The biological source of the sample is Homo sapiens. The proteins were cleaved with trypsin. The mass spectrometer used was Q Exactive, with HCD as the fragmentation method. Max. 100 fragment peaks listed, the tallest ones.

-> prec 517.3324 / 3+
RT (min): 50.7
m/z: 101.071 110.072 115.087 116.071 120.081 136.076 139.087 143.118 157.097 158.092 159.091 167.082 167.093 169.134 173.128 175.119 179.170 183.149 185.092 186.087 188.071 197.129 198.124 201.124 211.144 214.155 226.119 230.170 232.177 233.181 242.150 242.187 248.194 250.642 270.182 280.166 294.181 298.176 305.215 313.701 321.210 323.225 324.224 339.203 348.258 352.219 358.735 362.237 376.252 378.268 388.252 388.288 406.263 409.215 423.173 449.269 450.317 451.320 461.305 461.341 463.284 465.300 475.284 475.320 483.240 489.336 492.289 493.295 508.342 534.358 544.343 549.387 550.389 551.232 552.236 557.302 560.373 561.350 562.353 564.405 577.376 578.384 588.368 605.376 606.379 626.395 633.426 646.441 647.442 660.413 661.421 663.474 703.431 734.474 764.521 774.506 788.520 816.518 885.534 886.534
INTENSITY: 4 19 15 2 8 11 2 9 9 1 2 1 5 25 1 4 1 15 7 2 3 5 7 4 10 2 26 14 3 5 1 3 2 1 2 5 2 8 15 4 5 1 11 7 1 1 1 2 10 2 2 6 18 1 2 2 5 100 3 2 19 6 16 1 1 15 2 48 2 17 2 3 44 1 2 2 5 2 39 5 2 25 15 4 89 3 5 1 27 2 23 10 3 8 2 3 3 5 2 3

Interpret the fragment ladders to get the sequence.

With a charge of 3+, the precursor at m/z 517.3324 amounts to 1548.975 Da as a neutral molecule.

The y series goes from the C-terminus, and its starting value is water plus a proton (19.018):
y1 451.320: +432.302 = K(+304.21)
y2 550.389: +99.069 = V
y3 647.442: +97.053 = P
y4 734.474: +87.032 = S
Last y ion to whole peptide (MH+): 815.51 = residues left unassigned

b series, reading in from the N-terminus, initial value a proton (1.007):
b1 406.263: +405.256 = T with the terminal +304.21
b2 493.295: +87.032 = S
b3 606.379: +113.084 = L/I
b4 703.431: +97.052 = P
b5 816.518: +113.087 = L/I

For the matched peptide, [TMTpro]-TSLPLSPVK[TMTpro], the calculated mass is 1548.974 Da. The mass differences alone cannot distinguish L from I.

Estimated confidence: very strong
Ions assigned:
451.320: y1
550.389: y2
647.442: y3
324.224: y3++
734.474: y4
406.263: b1
493.295: b2
606.379: b3
703.431: b4
816.518: b5
358.735: y4-H2O++
475.284: b2-H2O
588.368: b3-H2O
885.534: b6-H2O
378.268: a1
465.300: a2
578.384: a3
788.520: a5
157.097: int(SP-CO)
167.082: int(SP-H2O)
169.134: int(PV-CO)
173.128: int(SL-CO)
183.149: int(LP-CO)
185.092: int(SP)
197.129: int(PV)
201.124: int(SL)
211.144: int(LP)
280.166: int(SLP-H2O)
298.176: int(SLP)
305.215: intact tag